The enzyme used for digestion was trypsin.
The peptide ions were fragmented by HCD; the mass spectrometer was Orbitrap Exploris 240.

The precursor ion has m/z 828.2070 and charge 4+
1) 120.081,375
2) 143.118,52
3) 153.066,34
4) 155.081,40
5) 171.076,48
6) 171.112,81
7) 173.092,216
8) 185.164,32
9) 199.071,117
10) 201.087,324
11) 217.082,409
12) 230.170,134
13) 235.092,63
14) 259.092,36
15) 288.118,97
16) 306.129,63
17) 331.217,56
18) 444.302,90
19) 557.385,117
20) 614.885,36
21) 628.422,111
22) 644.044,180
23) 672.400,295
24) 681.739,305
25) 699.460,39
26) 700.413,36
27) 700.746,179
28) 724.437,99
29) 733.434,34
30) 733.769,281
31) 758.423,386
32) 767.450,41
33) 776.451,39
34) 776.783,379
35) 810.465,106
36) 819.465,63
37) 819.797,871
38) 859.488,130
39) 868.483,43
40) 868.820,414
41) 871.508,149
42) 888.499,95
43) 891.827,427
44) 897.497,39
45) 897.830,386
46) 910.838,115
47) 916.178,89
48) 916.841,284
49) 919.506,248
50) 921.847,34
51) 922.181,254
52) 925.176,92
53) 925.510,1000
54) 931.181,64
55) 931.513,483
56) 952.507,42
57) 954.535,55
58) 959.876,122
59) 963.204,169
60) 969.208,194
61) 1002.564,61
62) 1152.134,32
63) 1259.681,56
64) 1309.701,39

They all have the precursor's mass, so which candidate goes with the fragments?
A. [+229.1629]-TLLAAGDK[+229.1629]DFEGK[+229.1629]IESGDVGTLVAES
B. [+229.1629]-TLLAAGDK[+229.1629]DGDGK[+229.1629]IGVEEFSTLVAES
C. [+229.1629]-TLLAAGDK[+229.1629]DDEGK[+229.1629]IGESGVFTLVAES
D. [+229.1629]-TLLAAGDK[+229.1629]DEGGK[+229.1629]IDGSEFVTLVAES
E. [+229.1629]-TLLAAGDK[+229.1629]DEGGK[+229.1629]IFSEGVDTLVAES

Candidate B. Matched b and y ions per candidate: 14 for A, 21 for B, 13 for C, 14 for D and 15 for E.

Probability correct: 0.99
Peak assignments: 120.08 [immonium F] | 143.12 [internal IG-CO] | 171.11 [internal IG] | 173.09 [internal AE-CO] | 201.09 [internal AE] | 217.08 [y2-H2O+] | 230.17 [whole tag] | 235.09 [y2+] | 259.09 [internal EE] | 288.12 [y3-H2O+] | 306.13 [y3+] | 331.22 [b1+] | 444.30 [b2+] | 557.39 [b3+] | 614.89 [b8++] | 628.42 [b4+] | 644.04 [b13+++] | 672.40 [b9++] | 681.74 [b14+++] | 699.46 [b5+] | 700.75 [b15+++] | 733.77 [b16+++] | 758.42 [b11++] | 776.78 [b17+++] | 819.80 [b18+++] | 868.82 [b19+++] | 871.51 [b7+] | 897.83 [b20+++] | 931.51 [b21+++] | 969.21 [b22+++]